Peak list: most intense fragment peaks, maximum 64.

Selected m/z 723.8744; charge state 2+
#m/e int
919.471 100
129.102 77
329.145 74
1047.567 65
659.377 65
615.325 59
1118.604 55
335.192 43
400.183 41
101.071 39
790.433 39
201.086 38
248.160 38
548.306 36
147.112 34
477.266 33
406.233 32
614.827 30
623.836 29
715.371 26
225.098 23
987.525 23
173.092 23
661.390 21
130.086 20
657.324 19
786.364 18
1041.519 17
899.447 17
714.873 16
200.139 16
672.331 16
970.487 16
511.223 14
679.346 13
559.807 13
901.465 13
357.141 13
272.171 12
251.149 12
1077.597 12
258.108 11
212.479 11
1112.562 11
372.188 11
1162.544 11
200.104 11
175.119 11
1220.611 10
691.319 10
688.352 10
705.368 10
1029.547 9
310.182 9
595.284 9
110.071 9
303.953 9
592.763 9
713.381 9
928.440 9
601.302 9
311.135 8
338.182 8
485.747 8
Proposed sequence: AEQAKEEIAAASTK (0.99)
Error: -1.3 ppm
Cleavages seen: 13 of 13
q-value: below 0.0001
From protein: Triadin (Trdn, E9Q9K5)
Position in protein: 420-433
Observed mass: 1445.734 Da
Residues whose order the peaks leave open: none
Peak assignments: 101.071 (immonium Q) | 129.102 (y1-H2O) | 130.086 (y1-NH3) | 147.112 (y1) | 173.092 (a2) | 200.104 (int(QA)) | 200.139 (int(AK)) | 201.086 (b2) | 248.160 (y2) | 258.108 (int(EQ)) | 311.135 (b3-H2O) | 329.145 (b3) | 335.192 (y3) | 372.188 (a4) | 400.183 (b4) | 406.233 (y4) | 477.266 (y5) | 485.747 (b9++) | 548.306 (y6) | 559.807 (y11++) | 614.827 (y12-H2O++) | 615.325 (y12-NH3++) | 623.836 (y12++) | 657.324 (b6) | 661.390 (y7) | 679.346 (y13-H2O++) | 688.352 (y13++) | 714.873 (precursor-H2O++) | 715.371 (precursor-NH3++) | 786.364 (b7) | 790.433 (y8) | 899.447 (b8) | 901.465 (y9-H2O) | 919.471 (y9) | 970.487 (b9) | 1029.547 (y10-H2O) | 1041.519 (b10) | 1047.567 (y10) | 1112.562 (b11) | 1118.604 (y11)

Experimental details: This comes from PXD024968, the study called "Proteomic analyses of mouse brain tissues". The sample originates from Mus musculus. Peptides were generated by digestion with trypsin. These are HCD spectra acquired on Q Exactive HF.